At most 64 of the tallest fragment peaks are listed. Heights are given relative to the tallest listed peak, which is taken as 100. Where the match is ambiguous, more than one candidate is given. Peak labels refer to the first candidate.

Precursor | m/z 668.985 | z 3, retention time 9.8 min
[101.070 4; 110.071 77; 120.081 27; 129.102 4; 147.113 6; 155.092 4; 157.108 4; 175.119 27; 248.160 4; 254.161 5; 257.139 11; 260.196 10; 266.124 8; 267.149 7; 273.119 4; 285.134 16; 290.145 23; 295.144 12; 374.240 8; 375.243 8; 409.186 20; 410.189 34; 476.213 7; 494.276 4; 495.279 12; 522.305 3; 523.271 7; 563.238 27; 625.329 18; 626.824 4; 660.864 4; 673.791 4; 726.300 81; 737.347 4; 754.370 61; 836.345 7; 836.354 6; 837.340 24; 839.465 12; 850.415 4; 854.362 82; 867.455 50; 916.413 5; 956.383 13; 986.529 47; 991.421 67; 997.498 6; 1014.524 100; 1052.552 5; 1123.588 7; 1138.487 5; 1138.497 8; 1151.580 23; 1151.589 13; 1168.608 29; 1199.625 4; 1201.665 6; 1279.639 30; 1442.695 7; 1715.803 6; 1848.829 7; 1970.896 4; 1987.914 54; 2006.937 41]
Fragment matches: 175.119 is y1 +R; 290.145 is y2 +D; 476.213 is y4 +GE; 563.238 is y5 +S; 726.300 is y6 +Y; 854.362 is y7 +Q; 991.421 is y8 +H; 1138.487 is y9 +F; 1848.829 is y15; 254.161 is b2 +RP; 625.329 is b5 +ELE; 754.370 is b6 +E; 867.455 is b7 +I; 1014.524 is b8 +F; 1151.580 is b9 +H; 1279.639 is b10 +Q; 1442.695 is b11 +Y; 1715.803 is b14 +SGE; 157.108 is y1-H2O; 273.119 is y2-NH3; 836.354 is y7-H2O; 837.340 is y7-NH3; 916.413 is y15-NH3++; 737.347 is b6-NH3; 997.498 is b8-NH3; 839.465 is a7; 986.529 is a8; 1123.588 is a9; 257.139 is internal FH-CO; 266.124 is internal HQ; 285.134 is internal FH; 101.070 is Q immonium; 110.071 is H immonium; 120.081 is F immonium
Sequence: RPELEEIFHQYSGEDR
Conf.: 99%
Modified residues: none; Calculated monoisotopic mass: 2003.9337 Da; Explained intensity: 72%; Cleavages seen: 12 of 15; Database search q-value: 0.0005; Order taken from the database: E3-E5, G13-E14

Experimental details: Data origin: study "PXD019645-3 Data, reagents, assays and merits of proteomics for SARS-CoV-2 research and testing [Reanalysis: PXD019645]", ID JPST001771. Sample conditions: material: cells. The proteins were cleaved with trypsin. What were the spectra measured on? Orbitrap Fusion Lumos.